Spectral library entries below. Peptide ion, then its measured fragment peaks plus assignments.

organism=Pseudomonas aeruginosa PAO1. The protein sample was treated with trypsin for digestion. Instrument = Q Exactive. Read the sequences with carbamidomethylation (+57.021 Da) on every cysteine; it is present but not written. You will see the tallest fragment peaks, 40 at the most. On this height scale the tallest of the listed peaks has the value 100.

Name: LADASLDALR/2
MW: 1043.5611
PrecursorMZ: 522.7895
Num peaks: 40
86.097 100 Imm-L/I
87.055 2
104.053 4
114.091 2
129.102 3
157.133 50 a(2)+
159.077 6 AS internal
159.113 53
175.119 9 y(1)+
178.053 4
185.128 34 b(2)+
187.071 7 AD internal
187.107 18
199.181 2
210.025 3
274.102 3 DAS internal
276.166 5
300.155 21 b(3)+
302.134 12
318.111 6
343.197 2 a(4)+
355.159 4
359.239 16 y(3)+
371.191 2 b(4)+
373.170 7
411.234 5
428.219 2
428.261 36
474.267 11 y(4)+
541.347 13
587.350 13 y(5)+
672.386 14
674.382 30 y(6)+
743.423 10
745.421 21 y(7)+
768.484 2
842.429 3 y(8)-H2O+
858.450 26
860.447 50 y(8)+
931.482 18 y(9)+
Estimated confidence: 99%

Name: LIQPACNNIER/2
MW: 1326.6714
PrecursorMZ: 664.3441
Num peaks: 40
92.017 14
101.071 30 Imm-Q
115.021 1
129.103 5
147.077 1
160.043 4
175.119 9 y(1)+
176.020 7
178.053 1
199.181 33 a(2)+
210.026 2
212.041 3
227.176 18 b(2)+
242.150 4 IQ internal
252.037 7
304.163 5 y(2)+
307.964 2
355.234 9 b(3)+
403.186 3 y(6)++
442.271 1
487.230 14 y(8)++
487.740 2
497.287 1
531.291 3 y(4)+
533.312 3
534.239 1
542.255 26 y(9)-H2O++
645.330 7 y(5)+
656.285 2
793.457 1
805.363 7 y(6)+
862.482 1
864.432 1
865.389 5
865.524 26
876.402 8 y(7)+
956.425 3 y(8)-NH3+
973.453 100 y(8)+
1084.488 6 y(9)-NH3+
1101.510 11 y(9)+
Estimated confidence: 99%

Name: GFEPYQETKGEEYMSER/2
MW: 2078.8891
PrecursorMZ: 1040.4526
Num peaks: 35
175.119 11 y(1)+
177.101 37 a(2)+
194.031 5
205.097 29 b(2)+
210.025 10
233.129 8
242.150 7
313.186 16
334.137 5 b(3)+
389.181 29 PYQ internal
518.222 6 EPYQ internal
522.231 8 y(4)+
619.265 7
685.293 20 y(5)+
735.310 10 y(12)-NH3++
777.897 8
802.921 9
825.360 7 y(13)++
838.438 9
865.372 18 y(14)-NH3++
873.882 100 y(14)++
929.390 7 y(15)-H2O++
929.904 19
938.398 6 y(15)++
1000.402 73 y(8)+
1031.453 8 prec-H2O++
1032.437 8
1128.494 21 y(9)+
1229.540 47 y(10)+
1358.583 34 y(11)+
1554.794 38
1560.670 8
1649.739 7
1655.870 8
1746.783 33
Estimated confidence: 99%